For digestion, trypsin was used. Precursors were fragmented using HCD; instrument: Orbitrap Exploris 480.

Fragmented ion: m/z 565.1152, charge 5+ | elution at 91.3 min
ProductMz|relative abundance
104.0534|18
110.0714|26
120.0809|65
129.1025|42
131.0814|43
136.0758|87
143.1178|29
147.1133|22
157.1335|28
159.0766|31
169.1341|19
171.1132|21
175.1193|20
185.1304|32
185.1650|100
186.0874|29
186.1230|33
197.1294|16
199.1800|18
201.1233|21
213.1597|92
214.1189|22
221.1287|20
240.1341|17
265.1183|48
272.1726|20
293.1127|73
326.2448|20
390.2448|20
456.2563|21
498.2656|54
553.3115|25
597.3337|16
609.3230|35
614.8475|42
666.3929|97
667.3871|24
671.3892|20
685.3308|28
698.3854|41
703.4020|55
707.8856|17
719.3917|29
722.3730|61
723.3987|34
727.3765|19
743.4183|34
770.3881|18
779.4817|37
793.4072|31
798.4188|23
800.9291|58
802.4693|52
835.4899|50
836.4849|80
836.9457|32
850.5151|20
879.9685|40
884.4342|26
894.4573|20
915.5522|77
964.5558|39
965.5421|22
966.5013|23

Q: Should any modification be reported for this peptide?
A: Nope.

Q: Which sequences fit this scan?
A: LRADPLLANVSADGSLPRPELQVHPR
Match probability: 0.99

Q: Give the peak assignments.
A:
110.0714  immonium H
175.1193  y1
272.1726  y2
390.2448  b7(2+)
456.2563  b4
553.3115  b5
614.8475  y10(2+)
666.3929  b6
671.3892  y11(2+)
719.3917  y20(3+)
743.4183  y13(2+)
779.4817  b7
800.9291  y14(2+)
836.9457  b17-18(2+)
850.5151  b8
879.9685  y16(2+)
964.5558  b9
Probably mixed in: M[Oxidation]PLNQVANITVPEPR (3+, m/z 565.63): y4 498.2656, y5 597.3337, y6 698.3854, b7 770.3881, b8 884.4342